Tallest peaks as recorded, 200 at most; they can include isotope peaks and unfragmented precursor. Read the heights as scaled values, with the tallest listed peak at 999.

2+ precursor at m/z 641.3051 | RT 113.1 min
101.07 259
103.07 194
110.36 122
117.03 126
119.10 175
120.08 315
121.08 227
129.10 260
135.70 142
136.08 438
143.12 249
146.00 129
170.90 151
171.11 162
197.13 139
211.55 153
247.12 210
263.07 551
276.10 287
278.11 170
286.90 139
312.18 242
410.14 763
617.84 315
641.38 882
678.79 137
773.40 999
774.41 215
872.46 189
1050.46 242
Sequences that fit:
#1 M(ox)DFVPEESAIK | 90%
Chemical formula: C56H88N12O20S
Precursor mass error: -0.2 ppm
Bonds covered: 3 of 10
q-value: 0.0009
Measured neutral mass: 1280.596 Da
Order taken from the database: M1-D2, P5-K11
Labelled peaks:
ion	m/z
y7	773.40
y8	872.46
b2	263.07
b3	410.14
y1-H2O	129.10
imm(F)	120.08
y7 13C	774.41

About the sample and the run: Organism of origin: Physcomitrium patens. Sample conditions: material: protonema; treatment: high light; time: 1 h; mixed genotypes: wild type background (plastid roGFP2 sensor line) and gr1 knockout. Protein cleavage by trypsin. Instrument: Q Exactive (fragmentation by HCD).